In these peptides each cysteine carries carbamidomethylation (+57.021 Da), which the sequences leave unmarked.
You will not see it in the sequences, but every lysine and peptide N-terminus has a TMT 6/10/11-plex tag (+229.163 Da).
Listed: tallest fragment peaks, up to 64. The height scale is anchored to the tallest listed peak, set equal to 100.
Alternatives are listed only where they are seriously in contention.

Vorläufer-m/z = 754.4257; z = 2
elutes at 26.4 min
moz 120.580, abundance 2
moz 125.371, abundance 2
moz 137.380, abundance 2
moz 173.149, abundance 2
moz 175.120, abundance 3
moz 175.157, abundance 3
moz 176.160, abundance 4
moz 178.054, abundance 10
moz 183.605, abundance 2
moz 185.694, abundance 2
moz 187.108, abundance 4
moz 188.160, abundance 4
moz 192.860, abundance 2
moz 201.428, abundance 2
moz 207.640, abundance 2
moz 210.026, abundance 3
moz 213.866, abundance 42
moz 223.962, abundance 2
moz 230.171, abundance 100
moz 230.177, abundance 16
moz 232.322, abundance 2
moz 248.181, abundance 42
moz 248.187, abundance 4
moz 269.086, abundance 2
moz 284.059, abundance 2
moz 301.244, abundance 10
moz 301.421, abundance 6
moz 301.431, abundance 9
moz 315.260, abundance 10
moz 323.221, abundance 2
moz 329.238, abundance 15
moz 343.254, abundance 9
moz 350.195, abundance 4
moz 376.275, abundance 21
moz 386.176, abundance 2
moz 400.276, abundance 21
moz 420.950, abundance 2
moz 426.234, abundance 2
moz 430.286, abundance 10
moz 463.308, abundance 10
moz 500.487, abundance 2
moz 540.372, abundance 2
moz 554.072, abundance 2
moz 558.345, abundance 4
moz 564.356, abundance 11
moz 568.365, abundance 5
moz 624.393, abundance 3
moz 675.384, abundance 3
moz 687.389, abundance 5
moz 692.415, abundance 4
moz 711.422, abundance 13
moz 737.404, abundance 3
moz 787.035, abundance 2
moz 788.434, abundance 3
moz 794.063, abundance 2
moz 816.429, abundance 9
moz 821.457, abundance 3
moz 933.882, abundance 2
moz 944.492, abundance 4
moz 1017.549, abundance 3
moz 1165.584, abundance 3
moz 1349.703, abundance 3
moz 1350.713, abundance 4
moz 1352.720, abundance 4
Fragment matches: 376.275: y(1), 463.308: y(2), 564.356: y(3), 692.415: y(4), 821.457: y(5), 1165.584: y(8), 343.254: b(1), 430.286: b(2), 558.345: b(3), 687.389: b(4), 816.429: b(5), 944.492: b(6), 675.384: y(4)-NH3, 315.260: a(1), 788.434: a(5), 230.171: cleaved tag
Best hit: LSQEEQTSK
Confidence: firm
Mods: only the fixed ones
Mass error: +4.8 ppm
Share of listed intensity explained: 42%
Bonds covered: 8 of 8
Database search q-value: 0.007
Protein: Ras/Rap GTPase-activating protein SynGAP (Syngap1, F6SEU4)
Neutral mass: 1506.837 Da
Cleavage: one end was not made by the enzyme

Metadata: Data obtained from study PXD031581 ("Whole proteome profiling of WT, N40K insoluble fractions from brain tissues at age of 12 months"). The biological material was derived from Mus musculus. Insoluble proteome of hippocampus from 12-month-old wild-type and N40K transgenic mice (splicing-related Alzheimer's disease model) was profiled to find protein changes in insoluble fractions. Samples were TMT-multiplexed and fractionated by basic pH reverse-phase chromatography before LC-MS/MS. Recorded for this sample: run type: fraction series; material: hippocampus; time: 12 months of age; extract: RIPA-insoluble fraction (8 M urea, 2% SDS); tmt mix: wild type and N40K transgenic; fraction: 35. Digestion: trypsin. Fragment spectra were generated by HCD and measured on Q Exactive HF.